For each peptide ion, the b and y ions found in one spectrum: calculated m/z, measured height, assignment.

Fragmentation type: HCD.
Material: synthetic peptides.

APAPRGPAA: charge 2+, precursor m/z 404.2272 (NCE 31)
169.10;37 b2
240.13;6 b3
258.14;1 y3
284.66;5 y6^2+
315.17;2 y4
324.18;6 b7^2+
368.71;30 y8^2+
471.27;3 y5
550.31;8 b6
568.32;100 y6
639.36;70 y7
647.36;3 b7
718.40;1 b8
736.41;20 y8

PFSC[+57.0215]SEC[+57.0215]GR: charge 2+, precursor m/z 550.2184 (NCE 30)
175.12;3 y1
232.14;1 y2
245.13;27 b2
332.16;8 b3
384.64;1 y6^2+
392.17;6 y3
492.19;1 b4
501.69;5 y8^2+
521.21;5 y4
608.25;13 y5
768.28;19 y6
855.31;100 y7
1002.38;44 y8

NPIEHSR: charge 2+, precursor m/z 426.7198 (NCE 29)
175.12;11 y1
212.10;7 b2
262.15;13 y2
264.63;1 y4^2+
321.17;8 y5^2+
325.19;12 b3
369.70;76 y6^2+
399.21;31 y3
528.25;100 y4
641.34;41 y5
738.39;7 y6

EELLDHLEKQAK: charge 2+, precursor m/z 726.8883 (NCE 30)
147.11;34 y1
218.15;51 y2
259.09;82 b2
346.21;23 y3
372.18;51 b3
427.25;36 y7^2+
474.30;40 y4
484.76;20 y8^2+
485.26;10 b4
541.30;35 y9^2+
597.85;100 y10^2+
600.29;22 b5
603.35;33 y5
618.32;14 b10^2+
653.84;28 b11^2+
662.37;27 y11^2+
716.43;39 y6
737.35;26 b6
850.43;25 b7
853.49;77 y7
968.52;95 y8
979.47;39 b8
1081.60;40 y9
1107.57;22 b9
1194.68;18 y10
1235.63;13 b10
1306.66;24 b11

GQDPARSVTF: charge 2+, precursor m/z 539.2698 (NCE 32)
166.09;27 y1
186.09;30 b2
267.13;27 y2
301.11;12 b3
389.22;8 y7^2+
406.21;2 b8^2+
456.73;2 b9^2+
609.34;3 y5
625.31;3 b6
680.37;4 y6
712.34;9 b7
777.43;100 y7
811.41;23 b8
892.45;41 y8
912.45;13 b9

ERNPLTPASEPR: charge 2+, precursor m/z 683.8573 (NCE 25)
175.12;2 y1
272.17;100 y2
286.15;9 b2
400.19;11 b3
541.29;1 y10^2+
548.28;1 b10^2+
610.33;2 b5
619.34;52 y11^2+
656.34;9 y6
711.38;5 b6
757.38;2 y7
879.47;1 b8
966.50;2 b9
967.52;13 y9
1081.56;11 y10
1095.54;72 b10

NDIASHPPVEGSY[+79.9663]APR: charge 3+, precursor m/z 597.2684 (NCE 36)
175.12;7 y1
230.08;41 b2
272.17;11 y2
337.14;6 y5^2+
343.16;12 b3
343.21;6 y3
528.23;12 y9^2+
576.76;100 y10^2+
586.24;11 y4
645.29;6 y11^2+
673.27;8 y5
688.80;2 y12^2+
724.32;16 y13^2+
730.29;36 y6
780.86;7 y14^2+
838.38;1 y15^2+
859.33;13 y7
958.40;12 y8
1055.46;30 y9
1152.51;51 y10

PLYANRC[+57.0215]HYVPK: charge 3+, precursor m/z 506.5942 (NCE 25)
147.11;5 y1
211.14;19 b2
244.17;49 y2
343.23;2 y3
374.21;2 b3
506.74;37 b8^2+
537.27;2 y8^2+
572.79;13 y9^2+
588.27;35 b9^2+
637.81;43 b10^2+
654.32;100 y10^2+
686.33;2 b11^2+
710.86;41 y11^2+
1012.48;1 b8

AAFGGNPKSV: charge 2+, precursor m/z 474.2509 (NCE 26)
118.09;5 y1
143.08;30 b2
205.12;16 y2
290.15;8 b3
333.21;2 y3
347.17;3 b4
403.21;81 y8^2+
430.27;33 y4
438.73;6 y9^2+
518.24;4 b6
544.31;5 y5
601.33;28 y6
658.35;100 y7
743.38;3 b8
805.42;71 y8
830.42;4 b9
876.46;7 y9

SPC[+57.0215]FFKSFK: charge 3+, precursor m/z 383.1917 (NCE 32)
147.11;91 y1
185.09;14 b2
294.18;45 y2
328.69;4 y5^2+
345.12;11 b3
381.21;100 y3
384.18;5 b6^2+
402.23;13 y6^2+
482.24;36 y7^2+
492.19;3 b4
509.31;37 y4
530.77;17 y8^2+
656.38;59 y5
767.35;3 b6
803.45;38 y6
963.48;34 y7

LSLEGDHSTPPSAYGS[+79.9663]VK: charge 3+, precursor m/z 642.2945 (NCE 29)
147.11;11 y1
201.12;26 b2
246.18;4 y2
443.25;2 b4
444.70;17 y8^2+
493.22;100 y9^2+
655.79;6 y12^2+
704.30;14 y6
713.31;3 y13^2+
741.82;16 y14^2+
752.36;3 b7
791.33;27 y7
806.34;14 y15^2+
862.88;47 y16^2+
888.39;62 y8
906.40;52 y17^2+
940.44;24 b9
985.44;52 y9
1086.49;8 y10
1173.52;4 y11